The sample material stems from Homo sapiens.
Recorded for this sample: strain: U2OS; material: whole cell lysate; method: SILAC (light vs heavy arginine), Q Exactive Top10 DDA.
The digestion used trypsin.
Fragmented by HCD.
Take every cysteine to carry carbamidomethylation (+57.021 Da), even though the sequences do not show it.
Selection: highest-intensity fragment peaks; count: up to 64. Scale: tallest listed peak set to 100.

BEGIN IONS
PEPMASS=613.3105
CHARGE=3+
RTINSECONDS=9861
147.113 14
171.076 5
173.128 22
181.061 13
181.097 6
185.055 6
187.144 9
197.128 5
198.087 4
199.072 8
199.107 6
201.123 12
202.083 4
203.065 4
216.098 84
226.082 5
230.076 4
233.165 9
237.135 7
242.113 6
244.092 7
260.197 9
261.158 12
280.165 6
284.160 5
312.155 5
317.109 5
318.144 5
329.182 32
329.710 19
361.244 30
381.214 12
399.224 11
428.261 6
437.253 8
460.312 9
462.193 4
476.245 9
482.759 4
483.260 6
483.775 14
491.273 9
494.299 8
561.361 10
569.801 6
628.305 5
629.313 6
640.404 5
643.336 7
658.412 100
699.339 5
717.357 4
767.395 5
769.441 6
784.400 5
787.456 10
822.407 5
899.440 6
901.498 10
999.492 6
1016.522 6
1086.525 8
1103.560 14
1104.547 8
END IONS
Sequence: SQIFSTASDNQ(deam)PTVTIK
Confidence in the match: 85%
Not ruled out: SQIFSTASDN(deam)QPTVTIK (confidence 15%)
Calculated mass: 1836.9105 Da
Error: -0.5 ppm
Share of listed intensity explained: 73%
Cleavages seen: 13 of 16
Organism: Homo sapiens
Marked peaks for the first candidate:
  147.113 y1
  173.128 int TV-CO
  181.097 int PT-H2O
  185.055 int SD-H2O
  198.087 b2-H2O
  199.072 b2-NH3
  199.107 int PT
  201.123 int TV
  202.083 int DN-CO
  203.065 int SD
  216.098 b2
  230.076 int DN
  233.165 int IF-CO
  244.092 int NQ(deam)
  260.197 y2
  261.158 int IF
  312.155 b3-NH3
  317.109 int SDN
  329.182 b3
  329.710 y6++
  361.244 y3
  399.224 int PTVT
  460.312 y4
  476.245 b4
  561.361 y5
  629.313 y12-H2O++
  640.404 y6-H2O
  658.412 y6
  717.357 b7-H2O
  769.441 y7-H2O
  787.456 y7
  901.498 y8
  999.492 y9-NH3
  1016.522 y9
  1086.525 y10-NH3
  1103.560 y10